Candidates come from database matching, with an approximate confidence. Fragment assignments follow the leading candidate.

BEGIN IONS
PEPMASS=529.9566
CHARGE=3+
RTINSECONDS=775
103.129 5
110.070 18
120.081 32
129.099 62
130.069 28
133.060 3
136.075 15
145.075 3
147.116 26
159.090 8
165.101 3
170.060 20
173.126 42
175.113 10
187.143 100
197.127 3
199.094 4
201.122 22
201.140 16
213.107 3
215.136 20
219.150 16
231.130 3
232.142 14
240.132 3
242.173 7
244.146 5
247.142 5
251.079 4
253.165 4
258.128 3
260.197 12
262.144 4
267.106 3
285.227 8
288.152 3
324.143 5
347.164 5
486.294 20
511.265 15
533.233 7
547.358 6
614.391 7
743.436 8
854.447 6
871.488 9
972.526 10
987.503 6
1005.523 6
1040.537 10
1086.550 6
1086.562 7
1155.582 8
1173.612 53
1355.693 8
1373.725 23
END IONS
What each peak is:
147.12 → y1
187.14 → a2
197.13 → b2-H2O
201.12 → LS internal
215.14 → b2
260.20 → y2
486.29 → y4
614.39 → y5
743.44 → y6
854.45 → y7-NH3
871.49 → y7
972.53 → y8
1086.56 → y9
1155.58 → y10-H2O
1173.61 → y10
1355.69 → y12-H2O
1373.73 → y12
Proposed sequence: TLSISNTQEKPELK (0.99)
Modifications: none; Monoisotopic mass: 1586.8516 Da; Share of listed intensity explained: 45%; Neutral mass: 1586.848 Da; Peptide ends: one end was not made by the enzyme; Residues the ladder does not order: T1-L2, S3-I4, P11-E12

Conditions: The peptides come from proteins digested with trypsin.